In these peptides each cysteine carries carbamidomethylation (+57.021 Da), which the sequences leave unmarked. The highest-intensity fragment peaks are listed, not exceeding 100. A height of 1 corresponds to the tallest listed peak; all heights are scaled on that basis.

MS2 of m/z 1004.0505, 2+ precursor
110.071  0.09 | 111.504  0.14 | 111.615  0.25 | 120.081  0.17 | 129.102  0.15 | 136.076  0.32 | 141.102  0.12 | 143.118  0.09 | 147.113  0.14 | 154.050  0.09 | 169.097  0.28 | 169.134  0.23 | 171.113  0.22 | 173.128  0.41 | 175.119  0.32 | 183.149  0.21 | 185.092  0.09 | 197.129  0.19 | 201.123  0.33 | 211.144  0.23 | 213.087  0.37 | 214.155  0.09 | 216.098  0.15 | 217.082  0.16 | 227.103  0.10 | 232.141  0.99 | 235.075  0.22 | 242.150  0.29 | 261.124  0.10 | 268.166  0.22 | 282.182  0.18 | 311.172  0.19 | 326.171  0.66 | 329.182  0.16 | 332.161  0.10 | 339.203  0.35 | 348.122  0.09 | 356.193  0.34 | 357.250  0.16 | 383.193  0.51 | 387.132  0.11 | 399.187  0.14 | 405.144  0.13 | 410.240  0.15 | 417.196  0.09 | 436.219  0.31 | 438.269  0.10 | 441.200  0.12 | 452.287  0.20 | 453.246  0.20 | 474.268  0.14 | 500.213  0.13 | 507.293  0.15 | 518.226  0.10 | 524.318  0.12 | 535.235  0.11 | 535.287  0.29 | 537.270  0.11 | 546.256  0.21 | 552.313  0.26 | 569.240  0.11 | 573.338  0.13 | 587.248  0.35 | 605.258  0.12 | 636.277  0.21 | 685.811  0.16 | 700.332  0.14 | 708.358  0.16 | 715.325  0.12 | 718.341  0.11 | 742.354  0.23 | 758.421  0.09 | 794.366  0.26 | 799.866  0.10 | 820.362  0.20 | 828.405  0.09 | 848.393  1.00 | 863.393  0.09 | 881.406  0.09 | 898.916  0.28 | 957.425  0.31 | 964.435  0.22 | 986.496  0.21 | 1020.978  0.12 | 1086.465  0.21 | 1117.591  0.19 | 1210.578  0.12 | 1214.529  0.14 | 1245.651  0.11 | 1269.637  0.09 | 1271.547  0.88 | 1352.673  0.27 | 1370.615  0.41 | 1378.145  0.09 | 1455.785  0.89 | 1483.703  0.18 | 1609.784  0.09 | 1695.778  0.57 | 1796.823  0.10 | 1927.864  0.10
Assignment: LGANPVPIQIPIGAEDQFK (very high)
Monoisotopic mass: 2006.0837 Da
Explained intensity: 20%
Backbone bonds with an ion: 10 of 18
Peak assignments: imm. F = 120.081; y1-H2O = 129.102; a2 = 143.118; y1 = 147.113; b2 = 171.113; a3 = 214.155; b3 = 242.150; b4 = 356.193; b5-NH3 = 436.219; b5 = 453.246; a6 = 524.318; b6-NH3 = 535.287; y4 = 537.270; b6 = 552.313; y7 = 794.366; y9-H2O = 986.496; y10 = 1117.591; y11 = 1245.651; y13 = 1455.785

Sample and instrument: The peptides result from digestion with trypsin. How were the spectra acquired? On Orbitrap Exploris 480, using HCD.